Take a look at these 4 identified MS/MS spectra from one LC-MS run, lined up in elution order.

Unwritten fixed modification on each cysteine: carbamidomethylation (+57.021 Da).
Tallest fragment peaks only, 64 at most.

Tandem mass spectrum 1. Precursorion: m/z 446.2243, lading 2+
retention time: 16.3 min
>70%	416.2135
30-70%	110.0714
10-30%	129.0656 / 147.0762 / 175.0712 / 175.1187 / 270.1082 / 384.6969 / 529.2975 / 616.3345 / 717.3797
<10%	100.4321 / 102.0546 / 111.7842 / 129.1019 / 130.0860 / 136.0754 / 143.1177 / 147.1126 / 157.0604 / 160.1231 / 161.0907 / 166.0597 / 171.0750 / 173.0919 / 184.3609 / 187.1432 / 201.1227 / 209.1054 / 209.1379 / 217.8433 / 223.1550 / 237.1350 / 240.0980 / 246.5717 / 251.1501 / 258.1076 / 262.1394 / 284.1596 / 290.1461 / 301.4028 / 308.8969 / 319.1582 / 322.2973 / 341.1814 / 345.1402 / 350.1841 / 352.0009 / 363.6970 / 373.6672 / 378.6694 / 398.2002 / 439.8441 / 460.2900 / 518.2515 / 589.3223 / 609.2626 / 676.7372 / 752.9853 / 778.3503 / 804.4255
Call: SSTSLPGDK (very high, 99%)
Residues whose order the peaks leave open: none
Peak assignments:
416.2135 y4
147.0762 a2
616.3345 y6
175.0712 b2
717.3797 y7
270.1082 PGD internal
529.2975 y5
258.1076 b3-H2O
350.1841 y7-H2O^2
129.1019 y1-H2O
262.1394 y2
398.2002 y4-H2O
319.1582 y3
147.1126 y1
201.1227 SL internal
345.1402 b4-H2O
130.0860 y1-NH3
157.0604 b2-H2O

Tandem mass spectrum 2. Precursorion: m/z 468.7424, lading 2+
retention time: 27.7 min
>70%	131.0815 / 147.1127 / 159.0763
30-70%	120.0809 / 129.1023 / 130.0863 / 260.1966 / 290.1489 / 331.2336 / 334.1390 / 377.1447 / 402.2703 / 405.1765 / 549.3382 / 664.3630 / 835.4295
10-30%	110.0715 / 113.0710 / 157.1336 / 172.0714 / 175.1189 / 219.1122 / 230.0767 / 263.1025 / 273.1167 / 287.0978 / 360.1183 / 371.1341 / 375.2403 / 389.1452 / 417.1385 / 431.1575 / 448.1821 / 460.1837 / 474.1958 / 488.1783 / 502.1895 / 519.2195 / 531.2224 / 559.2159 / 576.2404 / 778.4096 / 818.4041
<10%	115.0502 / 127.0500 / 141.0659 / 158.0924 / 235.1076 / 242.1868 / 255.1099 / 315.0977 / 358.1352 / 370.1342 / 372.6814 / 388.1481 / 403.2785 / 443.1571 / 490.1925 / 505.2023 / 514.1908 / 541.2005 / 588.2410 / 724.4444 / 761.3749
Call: TGNDFAAIK (very high, 99%)
Residues whose order the peaks leave open: none
Peak assignments:
147.1127 y1
131.0815 a2
159.0763 b2
402.2703 y4
260.1966 y2
331.2336 y3
130.0863 y1-NH3
334.1390 DFA internal
549.3382 y5
129.1023 y1-H2O
405.1765 DFAA internal
290.1489 FAA internal
377.1447 NDF internal
120.0809 imm. F
835.4295 y8
664.3630 y6
448.1821 NDFA internal
778.4096 y7
219.1122 FA internal
230.0767 ND internal
263.1025 DF internal
287.0978 GND internal
818.4041 y8-NH3
172.0714 GN internal
273.1167 b3
388.1481 b4
141.0659 b2-H2O
370.1342 b4-H2O
255.1099 b3-H2O
242.1868 y2-H2O
235.1076 DF-CO internal
588.2410 b6-H2O
761.3749 y7-NH3

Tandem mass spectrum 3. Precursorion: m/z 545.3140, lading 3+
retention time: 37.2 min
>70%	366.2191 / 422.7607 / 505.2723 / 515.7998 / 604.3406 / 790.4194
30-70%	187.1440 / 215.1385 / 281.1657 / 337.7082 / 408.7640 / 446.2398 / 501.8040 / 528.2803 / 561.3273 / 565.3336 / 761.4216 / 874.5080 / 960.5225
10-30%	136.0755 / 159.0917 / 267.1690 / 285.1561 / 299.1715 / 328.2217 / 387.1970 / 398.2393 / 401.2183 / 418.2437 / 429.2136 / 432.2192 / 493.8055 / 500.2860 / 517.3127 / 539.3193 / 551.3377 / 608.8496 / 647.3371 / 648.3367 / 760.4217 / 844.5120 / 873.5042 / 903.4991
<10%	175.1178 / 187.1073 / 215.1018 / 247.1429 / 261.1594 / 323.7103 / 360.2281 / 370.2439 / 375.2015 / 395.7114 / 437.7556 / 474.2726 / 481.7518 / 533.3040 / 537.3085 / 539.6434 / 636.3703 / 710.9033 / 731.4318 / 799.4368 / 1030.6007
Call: GRPIHLGLWVSGSVR (very high, 99%)
Residues whose order the peaks leave open: G1-R2, P3-H5, G12-V14
Peak assignments:
505.2723 y5
604.3406 y6
790.4194 y7
515.7998 b9^2
422.7607 b8^2
366.2191 b7^2
561.3273 b5
565.3336 b10^2
960.5225 y9
281.1657 b5^2
337.7082 b6^2
418.2437 y4
844.5120 b8
159.0917 imm. W
387.1970 y7-NH3^2
608.8496 b11^2
903.4991 y8
401.2183 y4-NH3
187.1073 VS internal
731.4318 b7
539.6434 prec-NH3^3
537.3085 y10^2
1030.6007 b9
474.2726 y13^3
395.7114 y7^2
175.1178 y1
710.9033 y13^2

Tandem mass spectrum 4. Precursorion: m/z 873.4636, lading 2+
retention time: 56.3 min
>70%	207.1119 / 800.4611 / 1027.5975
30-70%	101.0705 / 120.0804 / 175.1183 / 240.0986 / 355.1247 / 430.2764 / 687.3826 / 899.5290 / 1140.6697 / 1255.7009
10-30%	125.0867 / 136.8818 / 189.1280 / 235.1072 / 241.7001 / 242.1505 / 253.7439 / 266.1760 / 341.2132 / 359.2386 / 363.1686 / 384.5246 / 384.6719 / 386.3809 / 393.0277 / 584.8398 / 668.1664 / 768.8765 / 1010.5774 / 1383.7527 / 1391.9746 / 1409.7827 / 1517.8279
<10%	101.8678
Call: SFQQDLQVLQEAIAR (very high, 99%)
Residues whose order the peaks leave open: S1-F2, Q10-E11, I13-A14
Peak assignments:
207.1119 a2
800.4611 y7
1027.5975 y9
899.5290 y8
1255.7009 y11
687.3826 y6
1140.6697 y10
430.2764 y4
101.0705 imm. Q
120.0804 imm. F
175.1183 y1
1383.7527 y12
242.1505 LQ internal
359.2386 y3
235.1072 b2
363.1686 b3

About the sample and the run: Fragmentation: HCD. The sample consists of synthetic peptides.